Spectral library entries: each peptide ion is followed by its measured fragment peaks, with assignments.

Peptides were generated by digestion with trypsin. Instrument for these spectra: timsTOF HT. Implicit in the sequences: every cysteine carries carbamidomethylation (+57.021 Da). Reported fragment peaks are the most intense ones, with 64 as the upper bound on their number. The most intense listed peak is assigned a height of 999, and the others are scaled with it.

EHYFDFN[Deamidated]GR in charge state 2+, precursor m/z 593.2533
232.140 (37) y2+
249.096 (60) b2-H2O+
249.101 (67)
267.106 (80)
267.112 (75) b2+
330.143 (48) y3-NH3+
347.166 (71) y3+
357.168 (26)
412.161 (65) b3-H2O+
430.176 (109) b3+
477.197 (40)
494.233 (217) y4+
494.247 (63)
528.743 (30)
575.731 (56)
577.245 (28) b4+
584.227 (26)
609.267 (147) y5+
614.357 (42)
674.252 (90) b5-H2O+
713.333 (36)
715.364 (61)
756.332 (425) y6+
756.354 (51)
757.326 (44)
828.458 (27)
839.335 (25) b6+
919.343 (28)
919.397 (651) y7+
920.423 (41)
930.442 (32)
931.458 (145)
954.381 (36) b7+
998.456 (23)
1056.455 (260) y8+
1167.490 (698)
1185.497 (999) precursor+
Conf.: 98%